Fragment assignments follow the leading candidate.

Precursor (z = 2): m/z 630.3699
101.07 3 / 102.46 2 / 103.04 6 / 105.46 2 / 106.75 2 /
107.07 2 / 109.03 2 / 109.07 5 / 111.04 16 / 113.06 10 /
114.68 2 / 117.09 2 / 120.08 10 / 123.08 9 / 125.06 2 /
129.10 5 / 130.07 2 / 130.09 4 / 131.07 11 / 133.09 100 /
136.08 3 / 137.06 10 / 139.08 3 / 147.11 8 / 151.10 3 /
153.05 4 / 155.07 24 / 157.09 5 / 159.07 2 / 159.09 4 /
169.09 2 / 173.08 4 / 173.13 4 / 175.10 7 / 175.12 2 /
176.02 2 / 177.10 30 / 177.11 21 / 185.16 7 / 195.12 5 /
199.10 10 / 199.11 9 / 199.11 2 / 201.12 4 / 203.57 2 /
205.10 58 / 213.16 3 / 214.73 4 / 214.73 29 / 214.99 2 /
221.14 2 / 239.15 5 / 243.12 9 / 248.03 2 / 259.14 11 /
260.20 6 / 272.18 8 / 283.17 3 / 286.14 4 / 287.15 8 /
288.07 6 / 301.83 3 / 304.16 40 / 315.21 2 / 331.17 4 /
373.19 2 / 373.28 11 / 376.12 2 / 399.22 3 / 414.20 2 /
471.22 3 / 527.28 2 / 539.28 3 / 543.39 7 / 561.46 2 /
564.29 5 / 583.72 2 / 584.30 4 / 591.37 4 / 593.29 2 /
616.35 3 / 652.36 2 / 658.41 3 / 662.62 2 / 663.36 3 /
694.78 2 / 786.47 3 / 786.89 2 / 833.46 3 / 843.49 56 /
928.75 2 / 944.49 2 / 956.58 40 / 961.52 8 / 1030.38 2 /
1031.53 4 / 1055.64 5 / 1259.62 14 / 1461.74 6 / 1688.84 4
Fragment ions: 147.11 (y1 +K) | 260.20 (y2 +L) | 373.28 (y3 +L) | 543.39 (y5 +GI) | 658.41 (y6 +D) | 786.47 (y7 +Q) | 843.49 (y8 +G) | 956.58 (y9 +L) | 1055.64 (y10 +V) | 205.10 (b2 +GF) | 304.16 (b3 +V) | 129.10 (y1-H2O) | 130.09 (y1-NH3) | 177.10 (a2) | 286.14 (internal DGI) | 399.22 (internal DGIL) | 414.20 (internal LGQD) | 101.07 (immonium Q) | 120.08 (immonium F)
Possible identities:
1) GFVLGQDGILLK (0.99)
Modified residues: none
Mass error: -2.6 ppm
Explained intensity: 37%
Cleavages seen: 9 of 11
Protein: Photosystem II assembly lipoprotein Ycf48 (ycf48, P73069)
Residues: 320-331
Neutral mass: 1258.725 Da
Order not fixed by the main ion series: G1-F2, G8-I9

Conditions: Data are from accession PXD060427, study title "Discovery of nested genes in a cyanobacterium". Sampled organism(s): Synechocystis sp. PCC 6803. Recorded for this sample: strain: PCC 6803 wild type; material: cells; genotype: wild type carrying rhamnose-inducible FLAG-tagged protein plasmid; medium: CD medium, high-density cultivation; time: 24 h after rhamnose induction; extract: anti-FLAG co-immunoprecipitation eluate. Digestion of the proteins employed trypsin. Mass spectrometer: Q Exactive HF. The software merged each recognised isotope cluster into one peak at charge 1.